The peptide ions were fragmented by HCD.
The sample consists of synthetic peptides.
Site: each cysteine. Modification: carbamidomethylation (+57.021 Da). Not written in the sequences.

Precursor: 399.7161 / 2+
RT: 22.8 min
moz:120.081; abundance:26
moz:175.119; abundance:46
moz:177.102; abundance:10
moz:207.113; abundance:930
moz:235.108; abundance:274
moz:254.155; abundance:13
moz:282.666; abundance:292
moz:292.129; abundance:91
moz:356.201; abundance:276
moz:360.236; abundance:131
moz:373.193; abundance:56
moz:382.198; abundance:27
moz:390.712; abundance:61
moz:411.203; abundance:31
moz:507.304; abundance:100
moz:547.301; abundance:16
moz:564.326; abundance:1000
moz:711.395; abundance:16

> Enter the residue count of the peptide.
7 residues.

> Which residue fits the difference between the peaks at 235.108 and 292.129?
Gap: 57.021 | Match: glycine (G) | Residue mass: 57.021

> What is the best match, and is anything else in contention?
SFGFGKR (high)

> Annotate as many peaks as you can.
{"120.081": "F immonium", "175.119": "y1", "207.113": "a2", "235.108": "b2", "254.155": "y4²⁺", "282.666": "y5²⁺", "292.129": "b3", "356.201": "y6²⁺", "360.236": "y3", "390.712": "p-H2O²⁺", "507.304": "y4", "547.301": "y5-NH3", "564.326": "y5", "711.395": "y6"}

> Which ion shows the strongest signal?
m/z: 564.326 | Ion: y5 | Description: the last 5 residues (GFGKR), charge 1+

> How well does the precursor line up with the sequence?
A theoretical m/z of 399.7165 puts the error at -1.0 ppm.

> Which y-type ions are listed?
y1, y3, y4, y5 and y6.